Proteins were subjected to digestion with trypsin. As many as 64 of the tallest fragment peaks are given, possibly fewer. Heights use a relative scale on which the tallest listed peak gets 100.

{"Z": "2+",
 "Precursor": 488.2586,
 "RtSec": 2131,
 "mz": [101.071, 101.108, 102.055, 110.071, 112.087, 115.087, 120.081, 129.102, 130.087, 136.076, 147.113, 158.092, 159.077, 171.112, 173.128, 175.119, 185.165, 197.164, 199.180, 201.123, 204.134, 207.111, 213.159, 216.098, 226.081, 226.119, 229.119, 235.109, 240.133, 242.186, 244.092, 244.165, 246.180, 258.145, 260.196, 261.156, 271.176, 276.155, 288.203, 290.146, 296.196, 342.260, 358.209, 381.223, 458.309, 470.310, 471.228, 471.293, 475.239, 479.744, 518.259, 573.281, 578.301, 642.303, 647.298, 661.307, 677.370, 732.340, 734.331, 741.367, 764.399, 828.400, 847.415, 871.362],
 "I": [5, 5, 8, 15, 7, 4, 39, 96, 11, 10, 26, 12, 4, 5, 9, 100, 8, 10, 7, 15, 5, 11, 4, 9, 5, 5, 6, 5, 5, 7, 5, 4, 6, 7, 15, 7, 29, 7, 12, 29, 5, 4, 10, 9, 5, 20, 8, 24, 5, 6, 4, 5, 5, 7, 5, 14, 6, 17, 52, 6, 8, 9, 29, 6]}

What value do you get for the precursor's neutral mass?
Result 974.503 Da; calc: (m/z − 1.00728) × 2.

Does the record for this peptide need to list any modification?
The answer is no.

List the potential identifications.
KLSELDDR
Confidence: high
Other possibilities: n/a

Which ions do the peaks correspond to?
y1 at 175.119, y6 at 734.331, y2 at 290.146, y7 at 847.415, y1-NH3 at 158.092, immonium E at 102.055, b2 at 242.186, immonium R-NH3 at 112.087, parent-NH3²⁺ at 479.744, y5 at 647.298, a1 at 101.108, y4 at 518.259

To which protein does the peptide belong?
Vesicle-associated membrane protein 1 (Vamp1, Q62442), residues 61 to 68; number of other genes with the same peptide: 2.

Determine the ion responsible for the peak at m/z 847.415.
The ion observed at m/z 847.415 is y7. It represents the last 7 residues (LSELDDR), charge 1+.